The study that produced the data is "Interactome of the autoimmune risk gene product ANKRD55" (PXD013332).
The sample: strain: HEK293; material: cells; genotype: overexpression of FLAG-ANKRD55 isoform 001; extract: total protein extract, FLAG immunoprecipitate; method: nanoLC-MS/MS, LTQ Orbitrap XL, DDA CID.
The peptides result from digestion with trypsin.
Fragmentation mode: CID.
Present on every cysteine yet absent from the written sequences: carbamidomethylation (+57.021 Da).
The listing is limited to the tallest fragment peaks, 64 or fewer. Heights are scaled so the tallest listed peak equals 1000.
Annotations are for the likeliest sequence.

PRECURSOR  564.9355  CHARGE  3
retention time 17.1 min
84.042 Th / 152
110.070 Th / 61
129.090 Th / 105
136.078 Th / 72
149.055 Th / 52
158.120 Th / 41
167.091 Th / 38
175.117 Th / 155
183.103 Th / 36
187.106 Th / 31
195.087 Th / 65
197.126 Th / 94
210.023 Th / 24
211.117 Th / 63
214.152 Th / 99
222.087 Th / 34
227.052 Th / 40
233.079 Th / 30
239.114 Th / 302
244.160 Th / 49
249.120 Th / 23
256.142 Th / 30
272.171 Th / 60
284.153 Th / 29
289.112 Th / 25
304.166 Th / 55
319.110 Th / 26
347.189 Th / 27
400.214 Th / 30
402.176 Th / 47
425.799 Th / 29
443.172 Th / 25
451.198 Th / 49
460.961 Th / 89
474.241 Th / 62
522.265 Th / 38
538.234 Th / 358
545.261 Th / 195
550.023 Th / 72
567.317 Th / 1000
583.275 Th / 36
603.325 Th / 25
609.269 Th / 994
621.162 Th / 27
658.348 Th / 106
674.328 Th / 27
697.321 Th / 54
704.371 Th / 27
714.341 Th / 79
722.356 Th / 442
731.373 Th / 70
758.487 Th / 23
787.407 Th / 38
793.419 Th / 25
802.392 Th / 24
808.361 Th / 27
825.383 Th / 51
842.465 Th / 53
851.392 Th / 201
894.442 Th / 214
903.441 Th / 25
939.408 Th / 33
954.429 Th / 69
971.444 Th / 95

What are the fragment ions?
mz,ion
609.269,y5
722.356,y6
538.234,y4
851.392,y7
175.117,y1
658.348,y6-CH4SO
214.152,a2
971.444,b8
714.341,b6
954.429,b8-NH3
304.166,y2
697.321,b6-NH3
825.383,b7-NH3
451.198,y3
583.275,b5-NH3

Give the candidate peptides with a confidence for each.
QIKDDNQEIASM(+15.99)ER
How sure: 99%

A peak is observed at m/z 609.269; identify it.
m/z 609.269 is due to y5, that is, the last 5 residues (ASMER), charge 1+.

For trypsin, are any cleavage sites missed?
The number of missed sites is 1: after K3.

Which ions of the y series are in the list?
y1, y2, y3, y4, y5, y6 and y7.

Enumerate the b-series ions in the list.
b6 and b8.